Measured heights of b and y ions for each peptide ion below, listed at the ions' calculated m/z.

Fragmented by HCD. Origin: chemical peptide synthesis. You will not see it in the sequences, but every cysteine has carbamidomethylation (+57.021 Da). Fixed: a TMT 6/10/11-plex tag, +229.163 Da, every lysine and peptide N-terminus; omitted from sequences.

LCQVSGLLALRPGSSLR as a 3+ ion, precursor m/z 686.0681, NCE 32
175.119, 76.8 y1
288.203, 2.9 y2
308.674, 10.1 y6(2+)
343.254, 31.9 b1
375.235, 2.9 y3
386.725, 2.9 y7(2+)
443.267, 2.9 y8(2+)
462.267, 2.9 y4
478.785, 2.9 y9(2+)
503.285, 18.8 b2
519.289, 4.3 y5
535.327, 4.3 y10(2+)
591.870, 2.9 y11(2+)
616.341, 100.0 y6
620.380, 8.7 y12(2+)
631.344, 36.2 b3
663.896, 17.4 y13(2+)
713.430, 15.9 y14(2+)
720.932, 30.4 b11(2+)
730.412, 21.7 b4
769.458, 2.9 b12(2+)
772.442, 2.9 y7
777.460, 17.4 y15(2+)
797.969, 1.4 b13(2+)
817.444, 11.6 b5
841.485, 13.0 b14(2+)
857.475, 73.9 y16(2+)
874.465, 68.1 b6
885.001, 26.1 b15(2+)
941.543, 42.0 b16(2+)
956.564, 4.3 y9
987.549, 53.6 b7
1069.648, 2.9 y10
1100.634, 15.9 b8
1171.671, 15.9 b9
1284.755, 5.8 b10
1326.785, 2.9 y13

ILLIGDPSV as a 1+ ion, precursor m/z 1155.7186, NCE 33
302.171, 12.0 y3
343.254, 41.0 b1
417.198, 2.0 y4
456.338, 67.0 b2
569.422, 98.0 b3
587.304, 2.0 y6
682.506, 44.0 b4
700.388, 1.0 y7
739.528, 15.0 b5
854.555, 100.0 b6
1038.640, 2.0 b8

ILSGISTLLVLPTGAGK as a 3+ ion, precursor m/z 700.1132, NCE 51
343.254, 100.0 b1
376.276, 6.0 y1
433.297, 12.0 y2
456.338, 60.0 b2
504.334, 5.0 y3
543.370, 11.0 b3
561.356, 12.0 y4
599.392, 3.0 y10(2+)
600.392, 53.0 b4
662.403, 9.0 y5
713.476, 18.0 b5
759.456, 11.0 y6
800.508, 14.0 b6
901.556, 10.0 b7
1014.640, 2.0 b8

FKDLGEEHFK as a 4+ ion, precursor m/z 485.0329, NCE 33
262.176, 2.0 y2(2+)
330.705, 31.0 y3(2+)
367.752, 2.0 b2(2+)
376.276, 56.0 y1
395.226, 11.0 y4(2+)
425.265, 33.0 b3(2+)
472.263, 33.0 b8(3+)
481.807, 8.0 b4(2+)
488.258, 2.0 y6(2+)
510.318, 17.0 b5(2+)
520.964, 1.0 y9(3+)
521.285, 5.0 b9(3+)
523.344, 100.0 y2
544.801, 7.0 y7(2+)
574.839, 66.0 b6(2+)
639.361, 100.0 b7(2+)
660.403, 7.0 y3
707.890, 7.0 b8(2+)

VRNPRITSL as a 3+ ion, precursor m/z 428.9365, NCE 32
132.102, 100.0 y1
219.134, 78.6 y2
243.174, 100.0 b2(2+)
300.195, 94.6 b3(2+)
320.182, 5.4 y3
329.239, 14.3 b1
343.713, 1.8 y6(2+)
348.721, 1.8 b4(2+)
426.772, 19.6 b5(2+)
485.340, 3.6 b2
533.838, 10.7 b7(2+)
577.354, 14.3 b8(2+)
686.420, 51.8 y6
800.462, 21.4 y7

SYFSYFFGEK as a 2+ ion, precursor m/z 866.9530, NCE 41
317.202, 100.0 b1
376.276, 61.0 y1
480.266, 71.0 b2
505.318, 14.0 y2
562.340, 55.0 y3
627.334, 54.0 b3
709.408, 28.0 y4
714.366, 55.0 b4
856.477, 19.0 y5
877.429, 27.0 b5
1024.498, 11.0 b6